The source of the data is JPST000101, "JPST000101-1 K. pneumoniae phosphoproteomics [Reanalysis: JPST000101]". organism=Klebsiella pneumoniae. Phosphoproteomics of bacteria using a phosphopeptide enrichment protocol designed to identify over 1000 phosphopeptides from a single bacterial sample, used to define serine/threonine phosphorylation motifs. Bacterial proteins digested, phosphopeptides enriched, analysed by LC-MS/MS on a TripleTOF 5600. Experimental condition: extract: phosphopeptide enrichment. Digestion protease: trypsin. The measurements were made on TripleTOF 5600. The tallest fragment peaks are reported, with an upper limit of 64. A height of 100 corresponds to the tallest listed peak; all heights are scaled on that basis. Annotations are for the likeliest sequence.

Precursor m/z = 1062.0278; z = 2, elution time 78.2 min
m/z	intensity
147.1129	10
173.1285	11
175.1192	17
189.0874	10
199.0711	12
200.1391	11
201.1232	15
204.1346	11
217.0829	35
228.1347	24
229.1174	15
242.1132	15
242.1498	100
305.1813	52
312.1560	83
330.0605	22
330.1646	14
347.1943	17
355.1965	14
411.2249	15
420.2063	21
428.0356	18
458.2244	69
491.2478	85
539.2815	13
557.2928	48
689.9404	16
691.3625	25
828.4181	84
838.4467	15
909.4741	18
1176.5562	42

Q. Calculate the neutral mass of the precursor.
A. 2122.041 Da, the result of (m/z minus 1.00728) times 2.

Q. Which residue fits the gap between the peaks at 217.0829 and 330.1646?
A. The residue mass of leucine or isoleucine (L/I) is 113.0841, which matches the gap of 113.0817.

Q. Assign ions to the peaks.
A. 147.11 y1; 173.13 LS-28 internal; 189.09 a2; 199.07 b2-18; 200.14 QV-28 internal; 201.12 LS internal; 204.13 y2; 217.08 b2; 228.13 QV internal; 229.12 DL internal; 242.15 LQ internal; 305.18 y3; 312.16 b3-18; 330.16 b3; 420.21 y4; 458.22 b4; 491.25 y5; 539.28 b5-18; 557.29 b5; 691.36 y7; 838.45 y8; 909.47 y9

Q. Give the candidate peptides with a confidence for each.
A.
#1 DTLQVLSDLNDAFTVADTGK - high, 99%